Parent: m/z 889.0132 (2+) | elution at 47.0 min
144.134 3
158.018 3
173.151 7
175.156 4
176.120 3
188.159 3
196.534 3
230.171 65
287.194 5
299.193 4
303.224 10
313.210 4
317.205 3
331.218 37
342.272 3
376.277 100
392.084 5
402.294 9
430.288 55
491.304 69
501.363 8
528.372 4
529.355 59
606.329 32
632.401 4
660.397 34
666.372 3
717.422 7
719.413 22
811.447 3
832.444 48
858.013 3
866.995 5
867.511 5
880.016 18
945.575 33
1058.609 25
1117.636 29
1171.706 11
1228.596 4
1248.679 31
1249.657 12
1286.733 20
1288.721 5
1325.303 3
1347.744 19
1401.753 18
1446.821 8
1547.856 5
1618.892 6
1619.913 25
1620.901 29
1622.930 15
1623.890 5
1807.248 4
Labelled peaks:
230.171 cleaved tag
303.224 a1
331.218 b1
376.277 y1
402.294 a2
430.288 b2
491.304 y2
501.363 a3
529.355 b3
606.329 y3
632.401 a4
660.397 b4
717.422 b5
719.413 y4
832.444 b6
880.016 prec-H2O++
945.575 y6
1058.609 b8
1117.636 y8
1171.706 b9
1248.679 y9
1286.733 b10
1347.744 y10
1401.753 b11
1446.821 y11
Likeliest peptide: [TMT6plex]-TVVMGDLLIDDK[TMT6plex] 0.99
Molecular formula: C73[13C]8H139N15[15N]2O24S
Monoisotopic mass: 1776.0109 Da
Explained intensity: 81%
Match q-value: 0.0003
Taxon: Mus musculus

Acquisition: The biological material was derived from Mus musculus. Recorded for this sample: material: brain; tmt mix: wobbler and wild type; fraction: 12. Digestion: trypsin. Recorded on Q Exactive.